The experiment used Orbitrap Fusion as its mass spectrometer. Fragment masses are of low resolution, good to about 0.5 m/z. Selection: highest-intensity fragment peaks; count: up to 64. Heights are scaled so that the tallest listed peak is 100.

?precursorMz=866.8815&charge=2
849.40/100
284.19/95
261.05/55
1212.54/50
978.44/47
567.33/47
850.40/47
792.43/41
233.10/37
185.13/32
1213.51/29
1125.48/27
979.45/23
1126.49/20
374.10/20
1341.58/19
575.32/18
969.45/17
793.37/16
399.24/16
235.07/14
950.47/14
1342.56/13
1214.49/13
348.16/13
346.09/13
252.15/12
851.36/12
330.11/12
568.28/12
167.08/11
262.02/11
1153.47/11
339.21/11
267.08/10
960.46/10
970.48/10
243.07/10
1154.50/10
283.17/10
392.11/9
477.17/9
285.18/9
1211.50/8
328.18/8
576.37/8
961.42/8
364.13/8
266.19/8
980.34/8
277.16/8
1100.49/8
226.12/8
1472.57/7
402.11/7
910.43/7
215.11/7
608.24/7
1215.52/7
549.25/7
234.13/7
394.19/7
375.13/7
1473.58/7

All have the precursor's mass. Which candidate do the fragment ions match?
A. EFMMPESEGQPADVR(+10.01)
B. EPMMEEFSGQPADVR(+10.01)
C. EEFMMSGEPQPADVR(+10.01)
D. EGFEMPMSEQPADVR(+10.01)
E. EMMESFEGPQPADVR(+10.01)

Candidate E.

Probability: 0.99
What each peak is:
mz,ion
185.13,y1
284.19,y2
399.24,y3
567.33,y5
792.43,y7
849.40,y8
978.44,y9
1125.48,y10
1212.54,y11
1341.58,y12
1472.57,y13
261.05,b2
392.11,b3
608.24,b5
167.08,y1-H2O
266.19,y2-H2O
267.08,y2-NH3
549.25,y5-H2O
960.46,y9-H2O
243.07,b2-H2O
374.10,b3-H2O
233.10,a2
364.13,a3
375.13,b3-H2O M+1
568.28,y5 M+1
793.37,y7 M+1
850.40,y8 M+1
979.45,y9 M+1
1126.49,y10 M+1
1213.51,y11 M+1
1342.56,y12 M+1
1473.58,y13 M+1